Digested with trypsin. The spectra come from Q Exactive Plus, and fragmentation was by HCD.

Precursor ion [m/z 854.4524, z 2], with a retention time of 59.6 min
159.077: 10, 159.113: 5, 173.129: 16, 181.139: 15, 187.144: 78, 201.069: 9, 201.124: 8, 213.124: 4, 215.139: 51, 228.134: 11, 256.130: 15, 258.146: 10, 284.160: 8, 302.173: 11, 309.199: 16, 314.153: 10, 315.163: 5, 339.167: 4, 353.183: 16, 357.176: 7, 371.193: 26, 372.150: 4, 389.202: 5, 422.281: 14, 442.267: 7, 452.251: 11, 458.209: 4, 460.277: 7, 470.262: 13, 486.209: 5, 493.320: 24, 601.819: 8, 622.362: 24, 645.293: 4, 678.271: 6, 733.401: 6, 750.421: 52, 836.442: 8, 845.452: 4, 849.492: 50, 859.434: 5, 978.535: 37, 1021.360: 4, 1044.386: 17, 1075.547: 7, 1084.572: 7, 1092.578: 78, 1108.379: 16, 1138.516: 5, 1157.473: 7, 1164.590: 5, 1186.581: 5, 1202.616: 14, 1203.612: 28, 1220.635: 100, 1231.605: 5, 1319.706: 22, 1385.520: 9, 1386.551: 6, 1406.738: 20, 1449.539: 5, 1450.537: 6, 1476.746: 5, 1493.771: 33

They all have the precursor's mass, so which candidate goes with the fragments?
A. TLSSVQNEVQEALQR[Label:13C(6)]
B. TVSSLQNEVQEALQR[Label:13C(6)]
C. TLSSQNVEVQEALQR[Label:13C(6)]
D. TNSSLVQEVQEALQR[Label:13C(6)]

The answer is A.

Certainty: confident, 99%
Assignments: 1220.64 (y10); 187.14 (a2); 1092.58 (y9); 750.42 (y6); 215.14 (b2); 849.49 (y7); 978.54 (y8); 1493.77 (y13); 1203.61 (y10-17); 371.19 (b4-18); 493.32 (y4); 622.36 (y5); 1319.71 (y11); 1406.74 (y12); 309.20 (y2); 173.13 (int LS-28); 181.14 (y1); 1202.62 (y10-18); 422.28 (y3); 470.26 (b5-18); 302.17 (b3); 228.13 (int VQ); 601.82 (y10-18^2); 284.16 (b3-18); 201.12 (int LS); 357.18 (int EVQ); 1075.55 (y9-17); 733.40 (y6-17); 1476.75 (y13-17); 389.20 (b4); 339.17 (int EVQ-18); 372.15 (int QNE); 845.45 (prec-18^2)